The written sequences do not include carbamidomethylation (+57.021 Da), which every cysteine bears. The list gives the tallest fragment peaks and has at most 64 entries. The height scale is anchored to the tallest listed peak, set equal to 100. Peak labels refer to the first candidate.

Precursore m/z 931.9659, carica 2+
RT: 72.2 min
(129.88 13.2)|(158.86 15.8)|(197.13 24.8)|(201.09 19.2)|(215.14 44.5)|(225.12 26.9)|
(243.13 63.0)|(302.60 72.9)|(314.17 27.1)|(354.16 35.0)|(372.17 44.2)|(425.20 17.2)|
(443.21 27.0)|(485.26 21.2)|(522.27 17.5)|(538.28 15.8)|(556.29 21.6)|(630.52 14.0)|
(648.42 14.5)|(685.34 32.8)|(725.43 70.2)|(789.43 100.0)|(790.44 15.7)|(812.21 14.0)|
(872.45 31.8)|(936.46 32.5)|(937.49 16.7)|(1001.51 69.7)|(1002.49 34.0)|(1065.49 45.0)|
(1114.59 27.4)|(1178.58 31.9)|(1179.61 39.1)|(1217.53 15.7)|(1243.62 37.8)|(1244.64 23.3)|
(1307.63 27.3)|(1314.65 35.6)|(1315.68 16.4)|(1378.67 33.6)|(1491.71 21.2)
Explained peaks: 789.43 (y7); 725.43 (y7-CH4SO); 1001.51 (y9-CH4SO); 243.13 (b2); 1065.49 (y9); 215.14 (a2); 372.17 (b3); 1243.62 (y11-CH4SO); 354.16 (b3-H2O); 1378.67 (y12); 685.34 (b6); 936.46 (y8); 1178.58 (y10); 1114.59 (y10-CH4SO); 1307.63 (y11); 314.17 (internal-ELA); 443.21 (internal-ELAE); 225.12 (b2-H2O); 556.29 (b5); 485.26 (b4); 201.09 (internal-AE); 522.27 (y4); 538.28 (b5-H2O)
Top candidate: EIELAEIEM(ox)PGLM(ox)SIR
Reliability: firm, 99%
Mods: oxidation on M9 and oxidation on M13; Theoretical neutral mass: 1861.9165 Da; Mass error: +0.4 ppm; Residues whose order the peaks leave open: E1-I2, P10-L12, M13-R16

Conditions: The sample under study is from Aspergillus brasiliensis CBS 101740. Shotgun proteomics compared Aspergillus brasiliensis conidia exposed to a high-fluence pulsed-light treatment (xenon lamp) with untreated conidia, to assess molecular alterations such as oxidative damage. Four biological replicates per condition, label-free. Sample details: strain: CBS 101740; material: conidia; treatment: untreated control; dose: 0 J/cm2. Protease used: trypsin. Acquisition instrument: Q Exactive HF.